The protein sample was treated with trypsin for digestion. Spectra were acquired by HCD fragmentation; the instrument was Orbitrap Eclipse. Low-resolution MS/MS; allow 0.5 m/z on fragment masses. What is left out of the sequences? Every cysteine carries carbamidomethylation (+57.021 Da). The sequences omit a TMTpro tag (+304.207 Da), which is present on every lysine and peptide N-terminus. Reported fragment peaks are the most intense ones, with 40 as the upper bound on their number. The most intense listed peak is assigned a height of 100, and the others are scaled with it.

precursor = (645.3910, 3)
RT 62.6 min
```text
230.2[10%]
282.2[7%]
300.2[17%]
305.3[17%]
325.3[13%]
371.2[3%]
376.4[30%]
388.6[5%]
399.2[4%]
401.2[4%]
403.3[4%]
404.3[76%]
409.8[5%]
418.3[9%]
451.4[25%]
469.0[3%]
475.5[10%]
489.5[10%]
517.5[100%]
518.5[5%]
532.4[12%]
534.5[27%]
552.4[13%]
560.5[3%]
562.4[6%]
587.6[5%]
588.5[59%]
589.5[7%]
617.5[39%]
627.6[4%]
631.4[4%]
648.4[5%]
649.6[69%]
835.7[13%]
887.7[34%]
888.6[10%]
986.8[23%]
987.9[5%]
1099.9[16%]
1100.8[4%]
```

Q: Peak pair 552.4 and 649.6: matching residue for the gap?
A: The distance between the peaks is 97.2, which fits the residue mass of proline (P), 97.1.

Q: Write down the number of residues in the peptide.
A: Residue count: 12.

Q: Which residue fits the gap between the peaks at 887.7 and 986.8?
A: Subtraction gives 99.1, which matches the residue mass of valine (V) (99.1).

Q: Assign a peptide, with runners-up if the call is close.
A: GLIPSDVIWPTK
Assignment confidence: confident

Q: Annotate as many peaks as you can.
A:
- y1 +K, 451.4
- y2 +T, 552.4
- y3 +P, 649.6
- y3^2, 325.3
- y4 +W, 835.7
- y4^2, 418.3
- b2 +GL, 475.5
- b3 +I, 588.5
- b6 +PSD, 887.7
- b7 +V, 986.8
- b8 +I, 1099.9
- y2-18, 534.5
- a3, 560.5
- b3 13C, 589.5
- b6 13C, 888.6
- b7 13C, 987.9
- b8 13C, 1100.8